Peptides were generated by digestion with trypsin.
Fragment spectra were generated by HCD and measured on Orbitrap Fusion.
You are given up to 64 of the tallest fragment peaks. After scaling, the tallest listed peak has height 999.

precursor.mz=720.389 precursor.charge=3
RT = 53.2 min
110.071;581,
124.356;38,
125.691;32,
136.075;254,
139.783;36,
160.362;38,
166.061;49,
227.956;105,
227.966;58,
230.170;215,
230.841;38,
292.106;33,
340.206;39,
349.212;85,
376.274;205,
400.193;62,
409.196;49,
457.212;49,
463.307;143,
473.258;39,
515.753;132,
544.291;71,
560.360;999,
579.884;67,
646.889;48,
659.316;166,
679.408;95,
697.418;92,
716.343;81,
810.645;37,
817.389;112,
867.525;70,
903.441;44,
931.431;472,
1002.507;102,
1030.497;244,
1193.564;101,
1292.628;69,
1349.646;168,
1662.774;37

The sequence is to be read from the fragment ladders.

The precursor is at m/z 720.389, its charge is 3+, and its neutral mass is 2158.145 Da.

y ladder, starting at 19.018 for water plus a proton, read from the C-terminus:
y1 376.274: +357.256 = K(+229.16)
y2 463.307: +87.033 = S
y3 560.360: +97.053 = P
y4 697.418: +137.058 = H
y6 867.525: +170.107 = a gap, perhaps A + V, or G + L/I
Going from the last y ion to the whole peptide (MH+): 1291.63 = an unresolved gap

Reading the b ions from the N-terminus, with a proton (1.007) as the start:
b2 473.258: +472.251 = a gap, perhaps D + Q, or E + N, or G + W, after taking off the terminal +229.16
b3 544.291: +71.033 = A
b4 659.316: +115.025 = maybe D
b5 716.343: +57.027 = G
b6 817.389: +101.046 = T
b7 931.431: +114.042 = N
b8 1030.497: +99.066 = V
b9 1193.564: +163.067 = Y
b10 1292.628: +99.064 = V
b11 1349.646: +57.018 = G

Between the cleavages of b 1349.646 and y 697.418, by the precursor mass: 113.10 = L/I

That gives {472.251}A{115.025}GTNVYVGLHPSK(tmt); these steps do not settle the rest. Leu and Ile weigh the same, so both are written L.

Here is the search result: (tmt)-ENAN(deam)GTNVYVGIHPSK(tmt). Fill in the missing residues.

- (tmt)-EN: calculated 472.248, observed 472.251
- N(deam): calculated 115.027, observed 115.025
Calculated mass 2158.142 Da; observed 2158.145 Da.

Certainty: secure
Interpreted peaks: 376.274 (y1), 463.307 (y2), 560.360 (y3), 697.418 (y4), 349.212 (y4²⁺), 867.525 (y6), 473.258 (b2), 544.291 (b3), 659.316 (b4), 716.343 (b5), 817.389 (b6), 931.431 (b7), 1030.497 (b8), 1193.564 (b9), 1292.628 (b10), 1349.646 (b11), 679.408 (y4-H2O), 340.206 (y4-H2O²⁺), 903.441 (a7), 1002.507 (a8), 110.071 (imm(H)), 136.075 (imm(Y)), 230.170 (tag ion)